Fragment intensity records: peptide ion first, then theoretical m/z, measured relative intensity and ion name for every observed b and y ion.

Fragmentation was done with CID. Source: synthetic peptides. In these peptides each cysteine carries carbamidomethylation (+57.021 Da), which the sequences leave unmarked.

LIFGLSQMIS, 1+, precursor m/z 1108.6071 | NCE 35
544.349 4 b5
631.381 2 b6
735.371 2 y7
759.440 15 b7
882.439 11 y8
890.480 68 b8
1003.565 100 b9

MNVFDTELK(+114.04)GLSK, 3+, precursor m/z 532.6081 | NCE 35
234.145 10 y2
246.091 19 b2
323.698 4 y5(2+)
345.159 12 b3
347.229 5 y3
380.240 16 y6(2+)
404.250 29 y4
444.761 17 y7(2+)
492.228 4 b4
495.285 52 y8(2+)
552.798 14 y9(2+)
596.787 5 b9(2+)
607.254 6 b5
625.298 1 b10(2+)
626.333 60 y10(2+)
646.388 15 y5
675.867 100 y11(2+)
681.840 8 b11(2+)
708.302 13 b6
725.356 17 b12(2+)
732.888 56 y12(2+)
759.472 7 y6
837.345 6 b7
888.515 4 y7
950.429 2 b8
989.563 2 y8
1104.589 1 y9
1251.658 1 y10

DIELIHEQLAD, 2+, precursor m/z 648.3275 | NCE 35
229.118 2 b2
358.161 2 b3
425.719 2 b7(2+)
446.225 2 y4
469.751 1 y8(2+)
471.245 5 b4
489.748 2 b8(2+)
534.272 7 y9(2+)
546.290 6 b9(2+)
575.267 100 y5
581.809 2 b10(2+)
584.329 6 b5
590.814 5 y10(2+)
712.326 5 y6
721.388 1 b6
825.410 4 y7
850.430 2 b7
938.494 4 y8
1067.537 4 y9

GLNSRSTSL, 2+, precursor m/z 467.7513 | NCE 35
132.102 1 y1
171.113 25 b2
219.134 57 y2
285.156 9 b3
320.182 8 y3
358.688 4 b7(2+)
372.188 8 b4
382.698 69 y7(2+)
402.204 61 b8(2+)
407.214 16 y4
439.241 4 y8(2+)
528.289 33 b5
563.315 16 y5
615.321 17 b6
650.347 38 y6
716.369 89 b7
764.390 100 y7
803.401 57 b8

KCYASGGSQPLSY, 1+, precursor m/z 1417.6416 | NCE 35
452.196 1 b3
479.250 8 y4
523.233 3 b4
607.309 2 y5
610.265 5 b5
667.287 4 b6
724.308 7 b7
808.384 4 y8
811.340 16 b8
895.416 8 y9
939.399 100 b9
966.453 4 y10
1036.452 4 b10
1129.516 5 y11
1149.536 54 b11
1236.568 57 b12
1289.547 6 y12

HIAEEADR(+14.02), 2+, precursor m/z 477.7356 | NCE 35
189.135 9 y1
251.150 34 b2
252.624 2 y4(2+)
304.162 11 y2
322.187 3 b3
375.199 6 y3
383.672 2 b7(2+)
409.206 3 y7(2+)
451.230 5 b4
504.241 7 y4
580.273 4 b5
633.284 16 y5
651.310 1 b6
704.321 100 y6
766.337 12 b7
817.405 31 y7

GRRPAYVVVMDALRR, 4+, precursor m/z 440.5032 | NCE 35
175.119 12 y1
185.619 3 b3(2+)
222.656 2 y3(2+)
258.174 100 y4(2+)
287.497 3 y7(3+)
315.688 3 y5(2+)
320.520 2 y8(3+)
331.220 4 y2
351.196 2 b6(2+)
353.543 1 y9(3+)
370.231 3 b3
377.215 2 b10(3+)
381.208 4 y6(2+)
400.730 7 b7(2+)
415.557 2 b11(3+)
430.742 6 y7(2+)
450.264 11 b8(2+)
463.927 3 y12(3+)
476.931 3 b13(3+)
480.276 26 y8(2+)
499.798 17 b9(2+)
515.341 3 y4
515.961 8 y13(3+)
528.965 23 b14(3+)
529.811 14 y9(2+)
538.321 1 b5
565.319 7 b10(2+)
567.995 5 y14(3+)
611.342 7 y10(2+)
622.832 67 b11(2+)
630.368 1 y5
646.861 2 y11(2+)
658.351 3 b12(2+)
695.387 6 y12(2+)
714.893 3 b13(2+)

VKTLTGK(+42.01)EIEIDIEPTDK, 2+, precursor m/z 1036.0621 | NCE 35
329.218 2 b3
363.187 3 y3
442.302 21 b4
460.240 62 y4
543.350 6 b5
571.327 21 b10(2+)
589.283 16 y5
600.372 3 b6
651.327 1 y11(2+)
685.382 3 b12(2+)
702.367 46 y6
736.380 1 y12(2+)
741.924 2 b13(2+)
764.891 2 y13(2+)
770.477 20 b7
806.446 3 b14(2+)
815.415 6 y14(2+)
817.394 52 y7
854.972 2 b15(2+)
871.957 4 y15(2+)
899.520 16 b8
905.496 3 b16(2+)
922.480 4 y16(2+)
930.478 30 y8
963.009 16 b17(2+)
986.528 13 y17(2+)
1012.604 33 b9
1059.520 41 y9
1141.646 21 b10
1172.604 36 y10
1254.730 46 b11
1301.647 48 y11
1369.757 53 b12
1471.753 17 y12
1482.841 35 b13
1528.774 51 y13
1611.884 100 b14
1629.822 31 y14
1742.906 13 y15
1809.984 2 b16
1843.953 15 y16
1925.011 5 b17

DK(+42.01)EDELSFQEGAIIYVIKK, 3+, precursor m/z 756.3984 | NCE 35
286.140 8 b2
388.292 1 y3
415.182 7 b3
487.360 1 y4
530.209 2 b4
631.379 3 y11(2+)
650.424 2 y5
659.252 3 b5
660.783 2 b11(2+)
696.302 1 b12(2+)
704.914 6 y12(2+)
748.430 13 y13(2+)
763.508 2 y6
772.336 3 b6
804.972 22 y14(2+)
859.368 1 b7
869.493 13 y15(2+)
876.592 2 y7
927.006 54 y16(2+)
991.528 100 y17(2+)
1004.650 3 y9
1006.436 1 b8
1133.693 2 y10
1134.495 2 b9

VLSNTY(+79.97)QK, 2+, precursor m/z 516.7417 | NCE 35
213.160 21 b2
275.171 1 y2
300.192 5 b3
310.128 4 y4(2+)
410.665 6 y6(2+)
414.235 2 b4
467.208 8 y7(2+)
619.249 5 y4
733.292 11 y5
758.312 2 b6
820.324 100 y6
886.371 3 b7
933.408 4 y7

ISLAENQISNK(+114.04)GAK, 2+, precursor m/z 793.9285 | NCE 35
275.171 8 y3
314.207 5 b3
385.245 5 b4
480.267 2 y8(2+)
514.287 8 b5
517.309 15 y4
537.289 4 y9(2+)
601.810 5 y10(2+)
628.330 13 b6
631.352 21 y5
637.328 30 y11(2+)
656.846 2 b11(2+)
685.357 13 b12(2+)
693.870 44 y12(2+)
718.384 100 y6
720.876 9 b13(2+)
737.386 65 y13(2+)
756.389 15 b7
831.468 47 y7
869.473 14 b8
956.505 3 b9
959.527 21 y8
1070.548 4 b10
1073.570 41 y9
1202.612 25 y10
1273.650 11 y11
1312.686 12 b11
1369.707 4 b12
1440.744 7 b13

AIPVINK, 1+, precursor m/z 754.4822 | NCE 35
261.156 5 y2
282.181 2 b3
374.240 10 y3
381.250 11 b4
494.334 8 b5
570.361 100 y5
608.377 4 b6